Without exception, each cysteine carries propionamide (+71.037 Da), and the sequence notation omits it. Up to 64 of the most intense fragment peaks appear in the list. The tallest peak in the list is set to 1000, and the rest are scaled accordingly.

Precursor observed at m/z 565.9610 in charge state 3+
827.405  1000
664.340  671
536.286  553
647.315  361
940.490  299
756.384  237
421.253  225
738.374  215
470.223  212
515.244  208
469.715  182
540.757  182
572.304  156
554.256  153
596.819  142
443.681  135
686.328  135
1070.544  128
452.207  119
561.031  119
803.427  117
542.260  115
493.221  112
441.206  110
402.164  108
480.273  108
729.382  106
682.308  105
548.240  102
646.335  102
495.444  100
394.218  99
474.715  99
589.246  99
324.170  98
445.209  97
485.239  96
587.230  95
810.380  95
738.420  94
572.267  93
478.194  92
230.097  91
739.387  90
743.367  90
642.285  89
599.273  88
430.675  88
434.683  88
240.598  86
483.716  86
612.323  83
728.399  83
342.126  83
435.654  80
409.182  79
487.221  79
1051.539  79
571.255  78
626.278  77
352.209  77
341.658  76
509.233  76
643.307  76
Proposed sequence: ITGDQLGALYQDFVR
Posterior probability: 90%
PTMs: none
Theoretical neutral mass: 1694.8628 Da
Mass error: -1.0 ppm
Cleavages seen: 6 of 14
Protein: Gamma-enolase (ENO2, P09104)
Position in protein: 271-285
Taxon: Homo sapiens
Order not shown by the fragments: I1-Q5, L6-A8, F13-R15
Assignments:
402.164 int TGDQ
421.253 y(3)
515.244 b(5)
536.286 y(4)
646.335 y(5)-H2O
647.315 y(5)-NH3
664.340 y(5)
738.374 b(8)-H2O
756.384 b(8)
810.380 y(6)-NH3
827.405 y(6)
940.490 y(7)
1051.539 y(9)-NH3

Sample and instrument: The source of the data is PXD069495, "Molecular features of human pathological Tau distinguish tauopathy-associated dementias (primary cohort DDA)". Sampled organism(s): Homo sapiens. Sample details: material: cerebral cortex; clinical group: chronic traumatic encephalopathy; extract: sarkosyl-insoluble fraction. Digest: trypsin. The experiment used timsTOF Pro as its mass spectrometer.